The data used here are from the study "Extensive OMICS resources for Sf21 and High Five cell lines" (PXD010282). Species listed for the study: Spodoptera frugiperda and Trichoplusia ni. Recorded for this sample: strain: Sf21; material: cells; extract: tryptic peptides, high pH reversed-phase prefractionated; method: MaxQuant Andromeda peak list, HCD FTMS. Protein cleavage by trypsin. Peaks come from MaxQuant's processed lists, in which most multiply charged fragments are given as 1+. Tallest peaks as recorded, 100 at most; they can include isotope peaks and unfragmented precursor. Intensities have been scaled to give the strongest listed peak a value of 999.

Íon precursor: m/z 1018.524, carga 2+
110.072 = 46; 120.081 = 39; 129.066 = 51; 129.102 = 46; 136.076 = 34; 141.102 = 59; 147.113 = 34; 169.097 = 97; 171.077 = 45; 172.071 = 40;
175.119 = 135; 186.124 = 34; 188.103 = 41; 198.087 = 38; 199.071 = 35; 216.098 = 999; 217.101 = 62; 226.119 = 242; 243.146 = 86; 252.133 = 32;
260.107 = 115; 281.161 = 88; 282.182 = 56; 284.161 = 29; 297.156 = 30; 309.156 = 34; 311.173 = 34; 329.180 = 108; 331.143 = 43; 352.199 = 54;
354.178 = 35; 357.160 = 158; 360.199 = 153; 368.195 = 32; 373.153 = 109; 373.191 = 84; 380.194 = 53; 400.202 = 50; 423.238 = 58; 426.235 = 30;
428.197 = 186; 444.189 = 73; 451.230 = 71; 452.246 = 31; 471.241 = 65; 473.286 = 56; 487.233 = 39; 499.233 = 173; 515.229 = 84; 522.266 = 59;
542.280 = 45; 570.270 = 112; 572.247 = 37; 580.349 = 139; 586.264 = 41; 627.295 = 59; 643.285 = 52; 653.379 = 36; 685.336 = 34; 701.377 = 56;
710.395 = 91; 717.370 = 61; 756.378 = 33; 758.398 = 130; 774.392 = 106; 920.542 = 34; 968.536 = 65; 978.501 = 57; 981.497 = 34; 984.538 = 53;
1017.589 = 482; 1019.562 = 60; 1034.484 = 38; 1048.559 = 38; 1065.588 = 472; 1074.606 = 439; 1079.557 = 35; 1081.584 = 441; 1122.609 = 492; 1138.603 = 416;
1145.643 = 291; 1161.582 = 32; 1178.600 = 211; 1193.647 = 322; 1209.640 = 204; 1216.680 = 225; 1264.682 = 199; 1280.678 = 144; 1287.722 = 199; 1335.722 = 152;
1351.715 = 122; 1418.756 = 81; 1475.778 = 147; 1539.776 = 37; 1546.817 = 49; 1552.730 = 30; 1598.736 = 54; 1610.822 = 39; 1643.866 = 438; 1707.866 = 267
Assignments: 175.119 [y1+], 360.199 [y3+], 473.286 [y4+], 701.377 [y6+], 758.398 [y7+], 968.536 [y9+], 1065.588 [y10+], 1122.609 [y11+], 1193.647 [y12+], 1264.682 [y13+], 1335.722 [y14+], 1539.776 [y16+], 1610.822 [y17+], 1707.866 [y18+], 216.098 [b2+], 329.180 [b3+], 426.235 [b4+], 1048.559 [y10-NH3+], 1418.756 [y15-CH4SO+], 1475.778 [y16-CH4SO+], 1546.817 [y17-CH4SO+], 1643.866 [y18-CH4SO+], 198.087 [b2-H2O+], 199.071 [b2-NH3+], 311.173 [b3-H2O+], 188.103 [a2+], 226.119 [internal-PAG], 252.133 [internal-GPP], 282.182 [internal-IPA], 297.156 [internal-AAGP], 373.153 [internal-PAGM[Oxidation]], 444.189 [internal-PAGM[Oxidation]A], 515.229 [internal-PAGM[Oxidation]AA], 217.101 [b2+ iso1]
Top candidate: TNIPAGM[Oxidation]AAAGPPLGPMLGQR
Posterior probability: 80%
Other candidates: TNIPAGMAAAGPPLGPM[Oxidation]LGQR (20%)
Positional isomers that this scan does not fully resolve.